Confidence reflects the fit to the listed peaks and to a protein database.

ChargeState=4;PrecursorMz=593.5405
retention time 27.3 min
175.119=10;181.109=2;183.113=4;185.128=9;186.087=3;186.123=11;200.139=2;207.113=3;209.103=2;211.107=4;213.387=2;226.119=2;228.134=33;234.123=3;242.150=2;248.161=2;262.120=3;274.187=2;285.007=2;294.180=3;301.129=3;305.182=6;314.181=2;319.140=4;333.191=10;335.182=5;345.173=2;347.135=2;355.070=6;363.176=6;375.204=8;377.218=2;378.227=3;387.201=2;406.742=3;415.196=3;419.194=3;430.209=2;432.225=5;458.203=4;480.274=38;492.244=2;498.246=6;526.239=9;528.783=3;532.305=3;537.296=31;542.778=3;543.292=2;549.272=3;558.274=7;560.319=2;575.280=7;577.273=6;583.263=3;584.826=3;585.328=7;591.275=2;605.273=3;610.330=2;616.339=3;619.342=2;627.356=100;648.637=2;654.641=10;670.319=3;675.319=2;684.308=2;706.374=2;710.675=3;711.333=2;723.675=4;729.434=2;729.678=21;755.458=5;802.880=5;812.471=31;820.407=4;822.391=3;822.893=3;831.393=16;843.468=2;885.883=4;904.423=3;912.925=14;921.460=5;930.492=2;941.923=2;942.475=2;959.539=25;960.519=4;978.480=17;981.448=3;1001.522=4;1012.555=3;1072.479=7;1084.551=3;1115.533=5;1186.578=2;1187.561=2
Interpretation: AIGPAHYGPGTYAHGTNSSGGIGTK 0.99
Modified residues: none
Theoretical neutral mass: 2370.1353 Da
Precursor mass error: -1.0 ppm
Bond coverage: 17 of 24
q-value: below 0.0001
From protein: Membrane dipeptidase (SAMN05192545_3825, A0ABY0UZW2)
Position in protein: 170-194
Precursor neutral mass: 2370.133 Da
Stretches of unproven order: A1-I2, P4-A5, P9-G10, G15-T16, G20-I22, T24-K25
Marked peaks:
185.128	b2
226.119	int. GPA
228.134	int. GGI
242.150	b3
248.161	y2
305.182	y3
345.173	y8-17(2+)
363.176	int. GPAH
419.194	int. PGTY
526.239	int. PAHYG
532.305	y6
549.272	y12-18(2+)
558.274	y12(2+)
619.342	y7
654.641	y20(3+)
675.319	y14(2+)
706.374	y8
710.675	y22(3+)
729.678	y23(3+)
802.880	y17(2+)
820.407	y9
822.391	y18-18(2+)
822.893	y18-17(2+)
831.393	y18(2+)
904.423	y10-17
912.925	y19(2+)
921.460	b10
978.480	y11
981.448	y20(2+)
1115.533	y12
1186.578	y13

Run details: The sample originates from Maribacter sp. MAR_2009_72. Sample conditions: strain: MAR_2009_72 (DSM 29384); material: cells; medium: HaHa_100V with 0.3 g/L casamino acids; treatment: galactose; dose: 2 g/L; time: harvest at OD600 0.25. Protease used: trypsin. Note that the data were acquired on Q Exactive HF with HCD fragmentation.